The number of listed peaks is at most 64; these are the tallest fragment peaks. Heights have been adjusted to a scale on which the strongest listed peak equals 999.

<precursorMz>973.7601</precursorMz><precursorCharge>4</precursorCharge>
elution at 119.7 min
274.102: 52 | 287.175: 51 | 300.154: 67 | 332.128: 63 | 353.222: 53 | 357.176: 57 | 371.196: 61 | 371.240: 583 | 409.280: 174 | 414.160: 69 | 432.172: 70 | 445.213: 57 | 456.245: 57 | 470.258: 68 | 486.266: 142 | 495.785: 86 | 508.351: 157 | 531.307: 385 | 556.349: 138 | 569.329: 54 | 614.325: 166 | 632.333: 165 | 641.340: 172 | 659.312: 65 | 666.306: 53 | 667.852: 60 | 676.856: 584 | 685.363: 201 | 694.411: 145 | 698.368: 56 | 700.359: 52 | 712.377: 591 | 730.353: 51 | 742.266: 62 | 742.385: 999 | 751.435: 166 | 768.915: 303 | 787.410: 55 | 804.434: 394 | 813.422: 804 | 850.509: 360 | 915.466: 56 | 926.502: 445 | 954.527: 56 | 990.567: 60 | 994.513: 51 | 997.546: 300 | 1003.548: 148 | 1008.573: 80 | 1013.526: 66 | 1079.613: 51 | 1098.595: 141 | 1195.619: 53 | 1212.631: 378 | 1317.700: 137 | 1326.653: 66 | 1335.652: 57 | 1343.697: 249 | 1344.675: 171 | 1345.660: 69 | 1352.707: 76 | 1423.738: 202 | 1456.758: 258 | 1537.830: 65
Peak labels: 371.24 = y3 +PVR, 486.27 = y4 +D, 614.33 = y5 +Q, 685.36 = y6 +A, 742.39 = y7 +G, 813.42 = y8 +A, 926.50 = y9 +I, 997.55 = y10 +A, 1098.60 = y11 +T, 1212.63 = y12 +N, 1456.76 = y14 +LM, 409.28 = b4, 508.35 = b5 +V, 694.41 = b7 +DA, 751.44 = b8 +G, 850.51 = b9 +V, 1008.57 = b11 +GT, 1079.61 = b12 +A, 1352.71 = b15 +SDA, 1423.74 = b16 +A, 1195.62 = y12-NH3, 1326.65 = y13-NH3, 1537.83 = y15-H2O, 990.57 = b11-H2O, 274.10 = internal ASD, 300.15 = internal ELG, 332.13 = internal AME, 357.18 = internal GVEA, 445.21 = internal IAME
Hits:
1) VPVIVDAGVGTASDAAIAMELGVEAVLMNTAIAGAQDPVR: high
Formula: C168H283N45O56S2
Calculated monoisotopic mass: 3891.0122 Da
Precursor error: -0.2 ppm
Share of listed intensity explained: 57%
Bonds covered: 20 of 39
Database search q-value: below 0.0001
From protein: Thiazole synthase (thiG, Q1D7A6)
Protein's organism: Myxococcus xanthus
Order taken from the database: V1-I4, D6-A7, G10-T11, S13-A15, I17-V26, L27-M28, P38-R40

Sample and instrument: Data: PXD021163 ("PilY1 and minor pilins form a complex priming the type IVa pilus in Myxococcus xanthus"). Species sampled: Myxococcus xanthus DK 1622. The sample: strain: DK1622 derivative. Digest: trypsin. The instrument in this experiment was Q Exactive.